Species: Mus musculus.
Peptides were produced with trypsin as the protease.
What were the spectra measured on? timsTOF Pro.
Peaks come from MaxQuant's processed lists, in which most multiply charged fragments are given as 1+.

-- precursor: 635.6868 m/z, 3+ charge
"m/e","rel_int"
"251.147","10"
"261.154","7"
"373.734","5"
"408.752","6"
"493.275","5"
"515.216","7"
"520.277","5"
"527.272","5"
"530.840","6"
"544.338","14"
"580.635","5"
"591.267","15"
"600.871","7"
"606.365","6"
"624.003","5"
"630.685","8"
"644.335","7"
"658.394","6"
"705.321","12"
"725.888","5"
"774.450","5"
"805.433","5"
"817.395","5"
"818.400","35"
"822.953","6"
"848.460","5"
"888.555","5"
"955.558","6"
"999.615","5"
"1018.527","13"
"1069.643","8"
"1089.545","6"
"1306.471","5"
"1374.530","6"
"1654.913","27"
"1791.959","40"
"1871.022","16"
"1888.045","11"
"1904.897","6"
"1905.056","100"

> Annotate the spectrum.
- 261.154: y2 +NK
- 591.267: y5 +NTD
- 705.321: y6 +N
- 818.400: y7 +L
- 1018.527: y9 +SL
- 1089.545: y10 +A
- 1654.913: y16
- 1791.959: y17 +H
- 251.147: b2 +LH
- 606.365: b6
- 408.752: b8++ +PL
- 544.338: b11++ +ASL
- 600.871: b12++ +L
- 822.953: b16++
- 1069.643: b11-H2O

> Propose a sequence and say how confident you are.
LHGGLKPLASLLNNTDNK, probability 99%

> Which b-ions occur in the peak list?
b2, b6, b8, b11, b12 and b16.

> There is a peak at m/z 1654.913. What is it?
The ion y16 accounts for m/z 1654.913: the last 16 residues (GGLKPLASLLNNTDNK), charge 1+.

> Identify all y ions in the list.
y2, y5, y6, y7, y9, y10, y16 and y17.

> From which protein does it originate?
Outer dynein arm-docking complex subunit 2 (Odad2, B2RY50), residues 705 to 722.